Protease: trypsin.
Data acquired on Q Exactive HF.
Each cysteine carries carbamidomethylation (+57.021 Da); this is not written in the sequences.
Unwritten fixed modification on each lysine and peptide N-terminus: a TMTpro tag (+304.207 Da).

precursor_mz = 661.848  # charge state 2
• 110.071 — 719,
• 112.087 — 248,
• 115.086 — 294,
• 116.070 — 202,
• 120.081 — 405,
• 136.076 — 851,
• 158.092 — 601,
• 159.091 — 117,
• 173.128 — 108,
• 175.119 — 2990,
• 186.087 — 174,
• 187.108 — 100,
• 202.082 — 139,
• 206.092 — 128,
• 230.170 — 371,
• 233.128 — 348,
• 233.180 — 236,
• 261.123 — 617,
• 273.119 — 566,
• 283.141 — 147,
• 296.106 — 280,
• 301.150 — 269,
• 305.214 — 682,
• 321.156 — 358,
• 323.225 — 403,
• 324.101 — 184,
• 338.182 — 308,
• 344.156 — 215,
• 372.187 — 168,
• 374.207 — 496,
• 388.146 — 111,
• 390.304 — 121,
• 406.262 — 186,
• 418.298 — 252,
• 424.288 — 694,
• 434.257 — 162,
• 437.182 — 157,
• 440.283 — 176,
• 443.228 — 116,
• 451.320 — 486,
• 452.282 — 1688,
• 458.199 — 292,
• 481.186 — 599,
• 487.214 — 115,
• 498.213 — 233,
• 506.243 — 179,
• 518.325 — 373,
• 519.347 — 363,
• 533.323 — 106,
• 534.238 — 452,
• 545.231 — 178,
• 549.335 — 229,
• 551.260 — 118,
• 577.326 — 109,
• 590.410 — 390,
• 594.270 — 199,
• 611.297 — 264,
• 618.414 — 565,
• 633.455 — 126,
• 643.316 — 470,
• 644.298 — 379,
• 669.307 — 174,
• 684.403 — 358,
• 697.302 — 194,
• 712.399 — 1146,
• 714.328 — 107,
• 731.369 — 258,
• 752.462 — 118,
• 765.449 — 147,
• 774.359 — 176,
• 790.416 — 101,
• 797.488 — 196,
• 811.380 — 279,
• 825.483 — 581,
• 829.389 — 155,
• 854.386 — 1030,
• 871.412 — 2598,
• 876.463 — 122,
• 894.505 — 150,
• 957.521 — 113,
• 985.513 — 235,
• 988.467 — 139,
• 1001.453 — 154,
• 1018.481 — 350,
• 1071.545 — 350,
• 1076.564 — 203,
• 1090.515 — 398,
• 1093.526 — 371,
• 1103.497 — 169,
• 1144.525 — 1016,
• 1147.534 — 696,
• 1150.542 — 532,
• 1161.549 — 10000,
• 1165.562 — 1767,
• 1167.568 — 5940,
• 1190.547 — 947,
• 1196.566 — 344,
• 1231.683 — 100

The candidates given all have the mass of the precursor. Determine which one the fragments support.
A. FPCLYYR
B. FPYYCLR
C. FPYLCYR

(C)

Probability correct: 0.99
Peak identities:
| m/z | ion |
|---|---|
| 175.119 | y1 |
| 871.412 | y6 |
| 452.282 | b1 |
| 712.399 | b3 |
| 854.386 | y6-NH3 |
| 136.076 | Y immonium |
| 424.288 | a1 |
| 305.214 | whole tag |
| 158.092 | y1-NH3 |
| 481.186 | y3-NH3 |
| 825.483 | b4 |
| 374.207 | internal-PYL |
| 534.238 | internal-PYLC |
| 120.081 | F immonium |
| 684.403 | a3 |
| 321.156 | y2-NH3 |
| 338.182 | y2 |
| 611.297 | y4 |
| 112.087 | R-NH3 immonium |
| 985.513 | b5 |
| 498.213 | y3 |
| 549.335 | b2 |
| 594.270 | y4-NH3 |
| 797.488 | a4 |
| 697.302 | internal-PYLCY |
| 774.359 | y5 |
| 437.182 | internal-YLC |
| 957.521 | a5 |